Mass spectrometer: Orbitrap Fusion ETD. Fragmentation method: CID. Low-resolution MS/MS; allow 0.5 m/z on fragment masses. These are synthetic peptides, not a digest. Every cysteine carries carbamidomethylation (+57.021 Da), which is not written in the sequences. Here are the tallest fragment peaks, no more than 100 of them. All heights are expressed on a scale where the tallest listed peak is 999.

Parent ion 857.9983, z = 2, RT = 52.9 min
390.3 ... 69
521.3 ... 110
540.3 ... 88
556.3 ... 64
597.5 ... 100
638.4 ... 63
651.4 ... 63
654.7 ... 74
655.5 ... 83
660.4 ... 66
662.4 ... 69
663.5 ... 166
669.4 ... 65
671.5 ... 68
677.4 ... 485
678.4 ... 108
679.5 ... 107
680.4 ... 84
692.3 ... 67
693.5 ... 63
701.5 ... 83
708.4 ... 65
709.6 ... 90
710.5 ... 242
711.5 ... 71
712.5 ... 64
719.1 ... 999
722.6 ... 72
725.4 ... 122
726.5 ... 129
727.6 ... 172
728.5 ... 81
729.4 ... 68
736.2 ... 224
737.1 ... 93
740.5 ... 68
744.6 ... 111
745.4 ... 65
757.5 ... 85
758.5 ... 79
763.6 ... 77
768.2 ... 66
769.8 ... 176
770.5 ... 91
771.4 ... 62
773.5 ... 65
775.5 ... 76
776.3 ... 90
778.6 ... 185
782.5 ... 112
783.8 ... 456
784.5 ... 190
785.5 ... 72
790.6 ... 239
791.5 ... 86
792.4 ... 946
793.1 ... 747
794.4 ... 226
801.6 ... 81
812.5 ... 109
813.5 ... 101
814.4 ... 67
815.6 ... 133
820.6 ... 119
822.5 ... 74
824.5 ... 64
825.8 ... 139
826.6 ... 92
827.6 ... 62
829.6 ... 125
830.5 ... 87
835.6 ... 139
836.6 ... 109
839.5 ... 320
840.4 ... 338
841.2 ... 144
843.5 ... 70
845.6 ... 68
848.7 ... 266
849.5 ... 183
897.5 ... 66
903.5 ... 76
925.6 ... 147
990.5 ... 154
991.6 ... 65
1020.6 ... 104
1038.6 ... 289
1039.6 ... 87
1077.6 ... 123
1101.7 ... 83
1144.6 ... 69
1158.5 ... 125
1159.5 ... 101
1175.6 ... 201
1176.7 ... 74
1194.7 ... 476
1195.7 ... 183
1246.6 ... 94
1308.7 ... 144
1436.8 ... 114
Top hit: LLELAGQSLLRNQFL
Certainty: almost certain, 99%
Mass error: +2.5 ppm; Share of listed intensity explained: 41%; Cleavages seen: 10 of 14; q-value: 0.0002
Fragment assignments: 719.1 is b(13)++; 792.4 is b(14)++ or y(14)-H2O++; 677.4 is y(5); 1194.7 is b(11); 1038.6 is b(10); 790.6 is y(6); 794.4 is b(8)-H2O; 1175.6 is y(10); 1195.7 is b(11) iso1; 990.5 is y(8); 925.6 is b(9); 1308.7 is b(12); 725.4 is b(7); 1436.8 is b(13); 521.3 is y(4); 812.5 is b(8); 678.4 is y(5) iso1; 1020.6 is b(10)-H2O; 1246.6 is y(11); 540.3 is b(5); 1039.6 is b(10) iso1; 791.5 is y(6) iso1; 801.6 is y(14)++; 903.5 is y(7); 390.3 is y(3)-NH3; 660.4 is y(5)-NH3; 991.6 is y(8) iso1; 773.5 is y(6)-NH3; 708.4 is b(7)-NH3